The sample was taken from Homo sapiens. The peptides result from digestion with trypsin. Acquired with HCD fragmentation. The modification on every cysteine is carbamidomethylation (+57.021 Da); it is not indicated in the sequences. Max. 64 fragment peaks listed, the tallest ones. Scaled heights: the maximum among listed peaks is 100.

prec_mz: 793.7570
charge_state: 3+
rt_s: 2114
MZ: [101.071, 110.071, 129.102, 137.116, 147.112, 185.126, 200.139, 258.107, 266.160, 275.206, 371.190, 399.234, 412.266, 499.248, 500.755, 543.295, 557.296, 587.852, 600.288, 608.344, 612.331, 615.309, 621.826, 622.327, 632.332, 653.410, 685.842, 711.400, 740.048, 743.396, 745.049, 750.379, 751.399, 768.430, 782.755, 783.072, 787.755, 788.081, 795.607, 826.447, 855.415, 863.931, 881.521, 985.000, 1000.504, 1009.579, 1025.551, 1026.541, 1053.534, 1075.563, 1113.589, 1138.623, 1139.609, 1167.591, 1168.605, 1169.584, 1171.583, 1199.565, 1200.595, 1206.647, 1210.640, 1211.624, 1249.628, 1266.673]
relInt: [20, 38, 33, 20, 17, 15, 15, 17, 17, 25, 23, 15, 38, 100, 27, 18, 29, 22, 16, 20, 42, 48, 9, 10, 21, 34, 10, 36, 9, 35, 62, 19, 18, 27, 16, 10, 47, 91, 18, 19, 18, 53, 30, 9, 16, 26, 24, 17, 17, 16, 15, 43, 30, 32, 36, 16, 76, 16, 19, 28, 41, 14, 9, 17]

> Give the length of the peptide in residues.
Residue count: 19.

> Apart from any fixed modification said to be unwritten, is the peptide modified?
No modifications to list.

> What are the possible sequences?
RLESEKQELQEQLDLQHKK - very high, 99%

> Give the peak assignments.
499.248: internal QELQ | 788.081: prec-NH3+++ | 863.931: b14++ | 615.309: b5 | 787.755: prec-H2O+++ | 1138.623: y9 | 612.331: b10-H2O++ | 412.266: y3 | 110.071: immonium H | 743.396: b6 | 653.410: y5 | 129.102: y1-H2O | 881.521: y7 | 557.296: b9++ | 500.755: b8++ | 768.430: y6 | 1009.579: y8 | 275.206: y2 | 371.190: internal QEL | 101.071: immonium Q | 751.399: y6-NH3 | 855.415: b14-NH3++ | 1266.673: y10 | 147.112: y1 | 258.107: internal QE | 266.160: internal HK | 1000.504: b8 | 1113.589: b9 | 399.234: b3 | 685.842: b11++